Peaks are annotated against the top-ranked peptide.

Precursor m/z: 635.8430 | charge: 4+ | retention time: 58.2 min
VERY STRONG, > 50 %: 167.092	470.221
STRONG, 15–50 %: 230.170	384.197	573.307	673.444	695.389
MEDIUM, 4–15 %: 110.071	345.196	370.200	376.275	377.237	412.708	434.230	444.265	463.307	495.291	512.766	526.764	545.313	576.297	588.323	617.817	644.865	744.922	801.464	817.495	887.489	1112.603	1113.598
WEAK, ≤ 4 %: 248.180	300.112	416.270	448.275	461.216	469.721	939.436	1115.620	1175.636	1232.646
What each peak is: 110.071 = imm. H | 230.170 = cleaved tag | 345.196 = b1 | 376.275 = y1 | 384.197 = b4^2 | 412.708 = b5^2 | 416.270 = a2 | 444.265 = b2 | 461.216 = b6-H2O^2 | 463.307 = y2 | 470.221 = b6^2 | 495.291 = y6^2 | 526.764 = b7^2 | 545.313 = a3 | 573.307 = b3 | 576.297 = b8^2 | 588.323 = y8^2 | 617.817 = b9-H2O^2 | 644.865 = y9^2 | 673.444 = y4 | 695.389 = y10^2 | 744.922 = y11^2 | 801.464 = y12^2 | 887.489 = y14^2 | 939.436 = b6 | 1175.636 = y8
Possible peptides:
#1 (tmt)-DVEH(cam)GDIVTIGEC(cam)RPLSK(tmt): 0.90
Calculated mass: 2539.3470 Da | Error: -1.6 ppm | Intensity explained: 75% | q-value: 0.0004 | Measured neutral mass: 2539.343 Da | Residues whose order the peaks leave open: G11-E12, C13-R14, P15-L16

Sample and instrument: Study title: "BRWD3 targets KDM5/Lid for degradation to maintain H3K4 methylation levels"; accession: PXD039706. The sample was taken from Drosophila melanogaster. Conditions of this sample: material: embryos; time: 18-24 h after egg laying; extract: anti-HA immunoprecipitation; mixed conditions: BRWD3-HA IP and Oregon-R control IP, 3 replicates each. Protease: trypsin. Acquired on Orbitrap Fusion with HCD.